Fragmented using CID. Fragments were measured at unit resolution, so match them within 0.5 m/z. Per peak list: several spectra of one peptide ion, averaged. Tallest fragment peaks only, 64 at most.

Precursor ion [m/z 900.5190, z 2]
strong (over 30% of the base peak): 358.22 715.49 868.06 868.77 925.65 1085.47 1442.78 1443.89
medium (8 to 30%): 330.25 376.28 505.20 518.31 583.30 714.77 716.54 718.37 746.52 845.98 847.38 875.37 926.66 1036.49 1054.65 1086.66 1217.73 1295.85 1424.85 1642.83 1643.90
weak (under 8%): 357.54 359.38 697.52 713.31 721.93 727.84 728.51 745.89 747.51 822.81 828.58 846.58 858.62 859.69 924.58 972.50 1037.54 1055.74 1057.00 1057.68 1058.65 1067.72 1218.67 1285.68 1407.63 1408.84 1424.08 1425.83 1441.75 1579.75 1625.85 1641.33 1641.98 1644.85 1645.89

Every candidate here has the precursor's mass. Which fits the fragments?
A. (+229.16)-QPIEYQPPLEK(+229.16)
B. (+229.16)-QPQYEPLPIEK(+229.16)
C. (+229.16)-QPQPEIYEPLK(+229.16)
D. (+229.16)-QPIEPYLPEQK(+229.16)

Pick B, (+229.16)-QPQYEPLPIEK(+229.16).

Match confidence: firm, 99%
Peaks accounted for: 330.25: a1, 358.22: b1, 359.38: b1 isotope, 376.28: y1, 505.20: y2, 583.30: b3, 697.52: y4-H2O, 715.49: y4, 716.54: y4 isotope, 718.37: a4, 721.93: y10^2+, 728.51: b4-H2O, 746.52: b4, 747.51: b4 isotope, 828.58: y5, 847.38: a5, 875.37: b5, 925.65: y6, 926.66: y6 isotope, 972.50: b6, 1054.65: y7, 1055.74: y7 isotope, 1057.68: a7, 1067.72: b7-H2O, 1085.47: b7, 1086.66: b7 isotope, 1217.73: y8, 1218.67: y8 isotope, 1295.85: b9, 1424.85: b10 or y10-H2O, 1442.78: y10, 1443.89: y10 isotope